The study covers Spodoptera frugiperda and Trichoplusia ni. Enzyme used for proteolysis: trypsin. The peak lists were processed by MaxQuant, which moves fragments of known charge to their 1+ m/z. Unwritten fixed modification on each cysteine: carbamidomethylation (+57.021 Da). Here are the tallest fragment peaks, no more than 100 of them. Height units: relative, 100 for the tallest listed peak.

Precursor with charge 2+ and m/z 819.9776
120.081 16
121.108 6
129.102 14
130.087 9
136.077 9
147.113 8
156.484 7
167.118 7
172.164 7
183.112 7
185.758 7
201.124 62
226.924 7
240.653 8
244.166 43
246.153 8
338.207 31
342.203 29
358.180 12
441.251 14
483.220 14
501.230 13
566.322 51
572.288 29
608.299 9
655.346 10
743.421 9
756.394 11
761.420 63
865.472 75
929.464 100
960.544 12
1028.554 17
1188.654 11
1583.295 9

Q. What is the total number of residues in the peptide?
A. 15 residues in total.

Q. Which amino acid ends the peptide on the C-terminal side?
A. K = lysine.

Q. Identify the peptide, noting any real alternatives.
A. (-17.03)-QLLLDLAKPVYGTPK, probability 0.99

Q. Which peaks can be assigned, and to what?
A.
147.113	y(1)
244.166	y(2)
761.420	y(7)
960.544	y(9)
1188.654	y(11)
338.207	b(3)
566.322	b(5)
129.102	y(1)-H2O
130.087	y(1)-NH3
743.421	y(7)-H2O
342.203	int(LLD)
136.077	Y immonium